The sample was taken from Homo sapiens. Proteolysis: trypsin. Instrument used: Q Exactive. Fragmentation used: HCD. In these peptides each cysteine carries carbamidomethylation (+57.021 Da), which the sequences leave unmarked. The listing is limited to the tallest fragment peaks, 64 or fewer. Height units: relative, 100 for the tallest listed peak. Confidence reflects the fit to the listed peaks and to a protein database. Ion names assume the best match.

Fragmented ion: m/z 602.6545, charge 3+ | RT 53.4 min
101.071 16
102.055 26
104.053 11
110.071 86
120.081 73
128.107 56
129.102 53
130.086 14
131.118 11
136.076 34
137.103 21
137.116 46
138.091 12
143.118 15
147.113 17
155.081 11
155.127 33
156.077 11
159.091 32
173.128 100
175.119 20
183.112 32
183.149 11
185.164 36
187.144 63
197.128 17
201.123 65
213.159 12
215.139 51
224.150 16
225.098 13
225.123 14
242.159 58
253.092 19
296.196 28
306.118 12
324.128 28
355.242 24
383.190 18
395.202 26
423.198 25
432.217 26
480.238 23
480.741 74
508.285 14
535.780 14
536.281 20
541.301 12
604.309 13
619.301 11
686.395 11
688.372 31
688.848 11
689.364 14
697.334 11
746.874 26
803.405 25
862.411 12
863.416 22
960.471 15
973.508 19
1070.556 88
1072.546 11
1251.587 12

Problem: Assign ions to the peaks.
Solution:
y1 +K(+8): 155.13
y2 +S: 242.16
y3 +L: 355.24
y5 +GE: 541.30
y6 +F: 688.37
y7 +D: 803.41
y9 +GI: 973.51
y10 +P: 1070.56
y10++: 535.78
y11++ +H: 604.31
y13++ +AD: 697.33
y14++ +V: 746.87
b2 +VT: 201.12
y1-H2O: 137.12
y2-H2O: 224.15
b2-H2O: 183.11
b3-H2O: 296.20
a2: 173.13
int PG: 155.08
int IV-CO: 185.16
int TI-CO: 187.14
int TI-H2O: 197.13
int IV: 213.16
int TI: 215.14
int DH-CO: 225.10
int DH: 253.09
int ADH: 324.13
int PGID: 383.19
int VADH: 423.20
imm. E: 102.06
imm. H: 110.07
imm. F: 120.08

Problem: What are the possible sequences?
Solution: VTIVADHPGIDFGELSK(+8), secure

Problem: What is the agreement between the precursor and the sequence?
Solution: Theory gives m/z 602.6556; the error is then -1.9 ppm.

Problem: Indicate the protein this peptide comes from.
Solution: HMG domain-containing protein 4 (HMGXB4, Q9UGU5), residues 423 to 439.

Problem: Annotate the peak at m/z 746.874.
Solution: m/z 746.874 is due to y14++, that is, the last 14 residues (VADHPGIDFGELSK), charge 2+.

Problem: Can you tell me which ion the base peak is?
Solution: m/z 173.128 represents a2, namely the first 2 residues (VT), charge 1+, minus CO.